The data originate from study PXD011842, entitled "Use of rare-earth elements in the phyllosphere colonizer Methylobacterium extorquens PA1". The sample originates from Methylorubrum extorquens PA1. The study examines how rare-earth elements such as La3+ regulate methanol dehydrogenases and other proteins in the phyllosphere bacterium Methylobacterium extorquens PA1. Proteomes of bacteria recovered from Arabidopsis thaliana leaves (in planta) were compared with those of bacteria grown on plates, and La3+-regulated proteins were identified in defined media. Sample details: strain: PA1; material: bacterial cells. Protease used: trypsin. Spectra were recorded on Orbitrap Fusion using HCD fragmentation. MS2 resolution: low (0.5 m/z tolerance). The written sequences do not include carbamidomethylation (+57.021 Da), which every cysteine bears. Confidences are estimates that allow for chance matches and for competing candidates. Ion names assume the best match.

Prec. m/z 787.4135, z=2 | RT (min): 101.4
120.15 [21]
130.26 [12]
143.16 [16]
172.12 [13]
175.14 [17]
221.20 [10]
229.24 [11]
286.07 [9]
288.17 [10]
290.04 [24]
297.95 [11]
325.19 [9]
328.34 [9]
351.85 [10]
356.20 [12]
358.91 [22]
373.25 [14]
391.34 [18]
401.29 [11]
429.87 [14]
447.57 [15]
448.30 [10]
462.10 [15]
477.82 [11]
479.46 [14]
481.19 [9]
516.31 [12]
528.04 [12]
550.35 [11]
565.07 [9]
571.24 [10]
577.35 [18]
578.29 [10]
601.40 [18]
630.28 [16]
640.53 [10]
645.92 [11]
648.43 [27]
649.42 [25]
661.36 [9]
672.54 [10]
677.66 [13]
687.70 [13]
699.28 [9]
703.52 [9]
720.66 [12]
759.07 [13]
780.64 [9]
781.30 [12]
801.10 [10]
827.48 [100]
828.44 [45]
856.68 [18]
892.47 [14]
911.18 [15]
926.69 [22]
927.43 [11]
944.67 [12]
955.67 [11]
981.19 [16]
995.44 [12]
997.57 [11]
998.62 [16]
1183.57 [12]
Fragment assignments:
* 120.15 = imm F
* 143.16 = b1
* 175.14 = y1
* 288.17 = y2
* 290.04 = b2
* 373.25 = b3-H2O
* 391.34 = b3
* 401.29 = y3
* 448.30 = b4
* 577.35 = b5
* 601.40 = y5
* 630.28 = b6-H2O
* 648.43 = b6
* 827.48 = y7
* 828.44 = y7 iso1
* 926.69 = y8
* 997.57 = y9
* 1183.57 = y11
Candidates: {"[+43.0058]-VFTGEAVPEAELLR": "90%"}
Formula: C70H112N18O23
Share of listed intensity explained: 42%
Backbone bonds with an ion: 11 of 13
Measured neutral mass: 1572.812 Da